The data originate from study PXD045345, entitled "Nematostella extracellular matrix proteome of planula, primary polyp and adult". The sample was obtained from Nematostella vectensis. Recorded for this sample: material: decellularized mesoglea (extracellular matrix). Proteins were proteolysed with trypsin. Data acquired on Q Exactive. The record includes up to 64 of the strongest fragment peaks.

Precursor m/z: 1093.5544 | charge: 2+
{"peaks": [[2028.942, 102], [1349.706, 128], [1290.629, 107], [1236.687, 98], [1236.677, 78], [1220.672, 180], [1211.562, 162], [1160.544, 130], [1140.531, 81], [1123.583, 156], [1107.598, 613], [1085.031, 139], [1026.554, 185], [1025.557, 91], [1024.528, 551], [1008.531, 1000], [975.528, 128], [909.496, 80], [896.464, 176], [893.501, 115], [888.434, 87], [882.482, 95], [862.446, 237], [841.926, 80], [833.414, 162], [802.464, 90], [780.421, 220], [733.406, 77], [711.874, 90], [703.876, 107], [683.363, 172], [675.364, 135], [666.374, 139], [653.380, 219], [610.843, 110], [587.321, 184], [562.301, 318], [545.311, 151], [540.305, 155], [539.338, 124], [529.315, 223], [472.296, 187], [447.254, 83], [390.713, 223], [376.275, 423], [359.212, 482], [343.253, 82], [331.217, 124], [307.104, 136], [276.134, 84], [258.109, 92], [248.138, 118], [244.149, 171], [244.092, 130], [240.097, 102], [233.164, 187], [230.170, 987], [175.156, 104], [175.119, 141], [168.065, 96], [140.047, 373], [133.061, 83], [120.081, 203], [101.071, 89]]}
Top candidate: (+229.16)-ELFNEIAEDQDNYK(+229.16) (prob. 99%)
Modifications: a TMT 6/10/11-plex tag on the N-terminus and a TMT 6/10/11-plex tag on K14; Calculated monoisotopic mass: 2185.0945 Da; Precursor mass error: -0.1 ppm; Matched intensity: 32%; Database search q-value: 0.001; Measured neutral mass: 2185.094 Da
Fragment annotation: 376.275 is y1; 539.338 is y2; 653.380 is y3; 896.464 is y5; 1140.531 is y7; 1211.562 is y8; 359.212 is b1; 472.296 is b2; 733.406 is b4; 862.446 is b5; 975.528 is b6; 1290.629 is b9; 331.217 is a1; 1085.031 is precursor-NH3++; 101.071 is imm(Q); 120.081 is imm(F); 230.170 is tag ion